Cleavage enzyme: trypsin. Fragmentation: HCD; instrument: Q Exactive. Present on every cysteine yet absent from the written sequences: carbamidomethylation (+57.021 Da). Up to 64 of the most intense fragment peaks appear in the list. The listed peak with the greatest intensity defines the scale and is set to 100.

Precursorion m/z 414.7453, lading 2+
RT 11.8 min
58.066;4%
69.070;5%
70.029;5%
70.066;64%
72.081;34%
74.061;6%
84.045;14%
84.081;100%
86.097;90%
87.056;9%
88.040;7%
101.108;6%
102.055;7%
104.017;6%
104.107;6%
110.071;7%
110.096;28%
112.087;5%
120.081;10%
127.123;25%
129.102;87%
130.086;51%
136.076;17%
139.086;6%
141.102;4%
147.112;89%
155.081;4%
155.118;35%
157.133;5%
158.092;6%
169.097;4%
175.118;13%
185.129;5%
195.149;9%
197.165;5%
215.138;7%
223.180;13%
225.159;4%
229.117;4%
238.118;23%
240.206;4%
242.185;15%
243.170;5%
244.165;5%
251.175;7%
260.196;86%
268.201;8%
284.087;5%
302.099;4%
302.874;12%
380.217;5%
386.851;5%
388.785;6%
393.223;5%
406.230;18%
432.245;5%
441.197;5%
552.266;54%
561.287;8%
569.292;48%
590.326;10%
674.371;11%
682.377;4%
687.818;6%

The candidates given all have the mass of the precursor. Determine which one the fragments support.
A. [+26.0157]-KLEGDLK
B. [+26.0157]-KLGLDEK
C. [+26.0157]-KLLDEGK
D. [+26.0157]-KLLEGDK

It's A: [+26.0157]-KLEGDLK. Matched ions (b and y): 9 for A, 6 for B, 6 for C and 6 for D.

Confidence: high, 90%
Labelled peaks: 147.112 = y1; 260.196 = y2; 432.245 = y4; 561.287 = y5; 674.371 = y6; 155.118 = b1; 268.201 = b2; 569.292 = b5; 682.377 = b6; 129.102 = y1-H2O; 130.086 = y1-NH3; 242.185 = y2-H2O; 243.170 = y2-NH3; 251.175 = b2-NH3; 380.217 = b3-NH3; 552.266 = b5-NH3; 127.123 = a1; 240.206 = a2; 406.230 = p-NH3^2; 229.117 = int(DL); 284.087 = int(EGD-H2O); 302.099 = int(EGD); 84.045 = imm(E-H2O); 84.081 = imm(K-NH3); 86.097 = imm(L/I); 88.040 = imm(D); 101.108 = imm(K); 102.055 = imm(E)